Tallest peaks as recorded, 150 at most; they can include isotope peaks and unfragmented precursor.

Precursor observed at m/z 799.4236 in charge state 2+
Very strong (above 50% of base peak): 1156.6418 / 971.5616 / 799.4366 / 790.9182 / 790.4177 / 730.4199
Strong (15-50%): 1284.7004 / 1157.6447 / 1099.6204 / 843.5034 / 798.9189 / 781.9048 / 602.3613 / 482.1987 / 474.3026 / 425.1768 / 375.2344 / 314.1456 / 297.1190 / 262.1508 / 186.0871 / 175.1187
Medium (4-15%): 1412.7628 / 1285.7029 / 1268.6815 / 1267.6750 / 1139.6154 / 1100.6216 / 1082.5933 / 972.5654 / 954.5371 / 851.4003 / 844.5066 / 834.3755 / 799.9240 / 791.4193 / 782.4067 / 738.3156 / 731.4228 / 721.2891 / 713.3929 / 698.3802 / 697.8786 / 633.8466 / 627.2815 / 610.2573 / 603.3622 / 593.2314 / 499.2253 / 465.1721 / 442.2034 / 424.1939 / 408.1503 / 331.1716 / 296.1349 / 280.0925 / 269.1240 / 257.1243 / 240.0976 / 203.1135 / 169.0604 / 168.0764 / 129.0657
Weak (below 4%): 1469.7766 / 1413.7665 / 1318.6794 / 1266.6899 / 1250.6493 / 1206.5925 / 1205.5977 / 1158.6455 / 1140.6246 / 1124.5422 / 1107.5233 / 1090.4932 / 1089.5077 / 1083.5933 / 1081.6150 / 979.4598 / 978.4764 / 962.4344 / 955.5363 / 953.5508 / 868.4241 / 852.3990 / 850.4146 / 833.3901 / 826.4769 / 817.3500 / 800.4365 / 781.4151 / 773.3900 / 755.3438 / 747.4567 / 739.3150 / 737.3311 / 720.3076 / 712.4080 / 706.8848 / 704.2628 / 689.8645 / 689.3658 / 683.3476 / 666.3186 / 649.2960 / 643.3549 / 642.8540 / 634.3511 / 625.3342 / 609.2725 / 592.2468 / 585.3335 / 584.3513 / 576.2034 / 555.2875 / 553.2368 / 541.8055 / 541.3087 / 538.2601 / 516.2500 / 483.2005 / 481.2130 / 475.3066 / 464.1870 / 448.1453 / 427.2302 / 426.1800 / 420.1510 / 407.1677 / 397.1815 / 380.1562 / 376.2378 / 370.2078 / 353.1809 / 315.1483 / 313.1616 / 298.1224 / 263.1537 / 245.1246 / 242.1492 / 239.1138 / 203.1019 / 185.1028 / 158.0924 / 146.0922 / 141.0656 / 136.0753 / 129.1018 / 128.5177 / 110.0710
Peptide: QGQQGQQLQQVISR [almost certain, 99%]
Modifications: none; Theoretical neutral mass: 1596.8332 Da; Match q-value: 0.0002; Measured neutral mass: 1596.833 Da; Residues the ladder does not order: none
Interpreted peaks:
p-H2O++	790.4177
y10+	1156.6418
p-H2O++ iso1	790.9182
y8+	971.5616
y6+	730.4199
y2+	262.1508
y7+	843.5034
b3-NH3+	297.1190
b3+	314.1456
y3+	375.2344
y11+	1284.7004
y5+	602.3613
b4-NH3+	425.1768
y10+ iso1	1157.6447
y4+	474.3026
y9+	1099.6204
y1+	175.1187
b5-NH3+	482.1987
b2+	186.0871
b8-NH3+	851.4003
y8+ iso1	972.5654
b7-NH3+	738.3156
y7+ iso1	844.5066
y11+ iso1	1285.7029
y10-NH3+	1139.6154
y11-NH3+	1267.6750
y6+ iso1	731.4228
b6-NH3+	610.2573
y8-NH3+	954.5371
b2-H2O+	168.0764
b4-H2O+	424.1939
b4+	442.2034
b3-H2O+	296.1349
QQ internal	257.1243
y12-H2O++	697.8786
b5+	499.2253
b2-NH3+	169.0604
y6-NH3+	713.3929
y9+ iso1	1100.6216
y9-NH3+	1082.5933
y12+	1412.7628
y12-H2O++ iso1	698.3802
b6+	627.2815
y11-H2O++	633.8466
p-H2O++ iso2	791.4193
y5+ iso1	603.3622
y11-NH3+ iso1	1268.6815
b8+	868.4241
y10-NH3+ iso1	1140.6246
b6-H2O+	609.2725
b7-H2O+	737.3311
b11-NH3+	1206.5925
b10-NH3+	1107.5233
b5-H2O+	481.2130
y11-H2O++ iso1	634.3511
y3+ iso1	376.2378
b3-NH3+ iso1	298.1224
y13+	1469.7766
y5-NH3+	585.3335
y12+ iso1	1413.7665
b8-NH3+ iso1	852.3990
y4+ iso1	475.3066
QQL internal	370.2078
a2+	158.0924
b8-H2O+	850.4146
y9-H2O++	541.3087
b3+ iso1	315.1483
b9-NH3+	979.4598
b9-H2O+	978.4764
y8-NH3+ iso1	955.5363
b4-NH3+ iso1	426.1800
b5-NH3+ iso1	483.2005
y8-H2O+	953.5508
y7-NH3+	826.4769
y11++	642.8540
y2-NH3+	245.1246
y6-H2O+	712.4080
b7-NH3+ iso1	739.3150
y9-NH3+ iso1	1083.5933
y5-H2O+	584.3513
y11-H2O+	1266.6899
b7+	755.3438
b12-H2O+	1318.6794
y11++ iso1	643.3549
GQQL internal	427.2302
b11-H2O+	1205.5977
y10+ iso2	1158.6455
QL internal	242.1492
y9-H2O++ iso1	541.8055
y9-H2O+	1081.6150
b10+	1124.5422
y12++	706.8848
y2+ iso1	263.1537

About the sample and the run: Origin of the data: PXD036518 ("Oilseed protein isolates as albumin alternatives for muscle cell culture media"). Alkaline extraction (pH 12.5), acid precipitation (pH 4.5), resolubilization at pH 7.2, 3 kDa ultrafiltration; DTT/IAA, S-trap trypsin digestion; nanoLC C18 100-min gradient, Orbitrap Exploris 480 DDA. Sample conditions: organism: Brassica napus; material: rapeseed protein isolate; extract: alkaline extraction, acid precipitation, soluble at pH 7.2, ultrafiltration 3 kDa. The digest was prepared with trypsin. Instrument used: Orbitrap Exploris 480. Fragmentation used: HCD.